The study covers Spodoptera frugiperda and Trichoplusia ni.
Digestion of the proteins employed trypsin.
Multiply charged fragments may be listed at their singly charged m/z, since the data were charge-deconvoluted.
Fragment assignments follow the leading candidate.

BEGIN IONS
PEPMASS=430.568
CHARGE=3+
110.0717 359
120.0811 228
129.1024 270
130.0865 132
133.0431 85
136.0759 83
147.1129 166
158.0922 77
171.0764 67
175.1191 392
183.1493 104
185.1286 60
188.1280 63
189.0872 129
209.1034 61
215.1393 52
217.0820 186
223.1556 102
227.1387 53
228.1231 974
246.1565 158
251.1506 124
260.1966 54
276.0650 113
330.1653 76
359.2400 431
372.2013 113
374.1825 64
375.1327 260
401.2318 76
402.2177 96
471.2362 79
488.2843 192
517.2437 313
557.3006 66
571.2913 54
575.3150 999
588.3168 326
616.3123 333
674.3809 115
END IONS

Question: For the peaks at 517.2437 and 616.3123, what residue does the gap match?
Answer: It works out to 99.0686, which fits valine (V) (residue mass 99.0684).

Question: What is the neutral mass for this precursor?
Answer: 1288.682 Da; that is (m/z − 1.00728) times 3.

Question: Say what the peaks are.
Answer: y1 +R = 175.1191 | y2 +A = 246.1565 | y3 +L = 359.2400 | y4 +E = 488.2843 | y5 +S = 575.3150 | y6 +V = 674.3809 | b3 +KIC[Carbamidomethyl] = 402.2177 | b4 +D = 517.2437 | b5 +V = 616.3123 | y1-NH3 = 158.0922 | y5-H2O = 557.3006 | a5 = 588.3168 | int. LA = 185.1286 | int. SE-CO = 189.0872 | int. SE = 217.0820 | int. C[Carbamidomethyl]D = 276.0650 | int. SEL = 330.1653 | int. C[Carbamidomethyl]DV = 375.1327 | imm(C(cam)) = 133.0431

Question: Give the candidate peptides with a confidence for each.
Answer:
1) KIC[Carbamidomethyl]DVVSELAR [confident, 99%]

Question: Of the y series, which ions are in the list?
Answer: y1, y2, y3, y4, y5 and y6.

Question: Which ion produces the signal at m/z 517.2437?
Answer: The annotation at m/z 517.2437 is b4, which stands for the first 4 residues (KICD), charge 1+.

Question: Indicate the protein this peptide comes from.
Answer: Importin-5 (LOC118262844, A0A2H1V8C6, Spodoptera frugiperda), residues 117 to 127 (shared; other genes: 1).